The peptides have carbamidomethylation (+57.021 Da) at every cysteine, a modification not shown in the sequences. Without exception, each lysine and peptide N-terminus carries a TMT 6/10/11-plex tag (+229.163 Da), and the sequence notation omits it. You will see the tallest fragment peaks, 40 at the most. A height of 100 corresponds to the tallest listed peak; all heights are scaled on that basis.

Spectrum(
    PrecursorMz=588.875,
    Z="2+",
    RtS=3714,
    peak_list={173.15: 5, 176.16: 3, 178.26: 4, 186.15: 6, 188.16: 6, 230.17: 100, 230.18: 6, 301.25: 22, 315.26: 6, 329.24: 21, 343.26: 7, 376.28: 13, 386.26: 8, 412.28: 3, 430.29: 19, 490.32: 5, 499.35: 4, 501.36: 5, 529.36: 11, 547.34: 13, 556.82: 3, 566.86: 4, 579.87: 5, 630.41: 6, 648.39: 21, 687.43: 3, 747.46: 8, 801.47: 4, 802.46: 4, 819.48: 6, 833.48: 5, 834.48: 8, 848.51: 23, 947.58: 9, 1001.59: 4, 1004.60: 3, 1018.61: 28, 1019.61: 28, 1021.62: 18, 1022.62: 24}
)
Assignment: VISASNK, very likely, 90%
Mods: only the fixed ones
Explained intensity: 48%
Bonds covered: 4 of 6
Protein: Signal-transduction and transcriptional-control protein (DSY0781, Q24ZH2)
Peak labels:
- intact tag, 230.17
- a1+, 301.25
- b1+, 329.24
- y1+, 376.28
- y2+, 490.32
- a3+, 501.36
- b3+, 529.36
- parent-H2O++, 579.87
- y4+, 648.39
- b5+, 687.43
- b6+, 801.47
- y6+, 848.51

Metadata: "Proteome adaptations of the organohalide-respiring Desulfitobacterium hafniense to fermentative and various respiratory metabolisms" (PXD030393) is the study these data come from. The biological source of the sample is Desulfitobacterium hafniense DCB-2. Experimental condition: strain: DCB-2; material: cells; extract: OFF-Gel peptide fraction; fraction: 12. Digestion enzyme: trypsin. Fragmentation by HCD; spectra measured on Orbitrap Fusion Lumos.